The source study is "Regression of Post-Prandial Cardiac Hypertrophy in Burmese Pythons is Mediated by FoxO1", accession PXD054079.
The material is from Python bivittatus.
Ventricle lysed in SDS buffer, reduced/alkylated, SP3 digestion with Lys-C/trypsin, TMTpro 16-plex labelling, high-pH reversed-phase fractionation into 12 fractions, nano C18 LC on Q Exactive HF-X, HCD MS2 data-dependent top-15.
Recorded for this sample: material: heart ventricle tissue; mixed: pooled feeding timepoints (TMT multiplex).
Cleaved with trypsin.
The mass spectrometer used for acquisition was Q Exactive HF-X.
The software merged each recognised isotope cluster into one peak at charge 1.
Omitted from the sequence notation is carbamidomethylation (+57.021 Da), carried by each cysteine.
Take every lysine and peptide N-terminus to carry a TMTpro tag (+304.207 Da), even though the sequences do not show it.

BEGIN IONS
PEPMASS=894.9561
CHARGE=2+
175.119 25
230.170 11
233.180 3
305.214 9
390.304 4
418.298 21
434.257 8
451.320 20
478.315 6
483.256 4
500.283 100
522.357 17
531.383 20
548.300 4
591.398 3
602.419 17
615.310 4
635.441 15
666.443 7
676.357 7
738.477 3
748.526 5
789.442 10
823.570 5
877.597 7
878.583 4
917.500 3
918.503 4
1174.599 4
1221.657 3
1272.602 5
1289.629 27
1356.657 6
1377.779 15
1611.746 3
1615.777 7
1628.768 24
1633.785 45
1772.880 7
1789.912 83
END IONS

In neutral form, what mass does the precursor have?
1787.898 Da, found by subtracting 1.00728 from the m/z and multiplying the difference by 2.

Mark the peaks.
175.119 -> y1, 500.283 -> y4, 615.310 -> y5, 434.257 -> b1, 548.300 -> b2, 676.357 -> b3, 789.442 -> b4, 917.500 -> b5, 1174.599 -> b7, 1289.629 -> b8, 483.256 -> y4-NH3, 1272.602 -> b8-NH3, 305.214 -> intact tag, 918.503 -> b5 isotope

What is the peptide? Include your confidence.
ENQLQQEDPLDR - near certain, 99%

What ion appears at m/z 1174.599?
m/z 1174.599: b7, the first 7 residues (ENQLQQE), charge 1+.

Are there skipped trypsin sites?
None were missed.

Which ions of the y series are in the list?
y1, y4 and y5.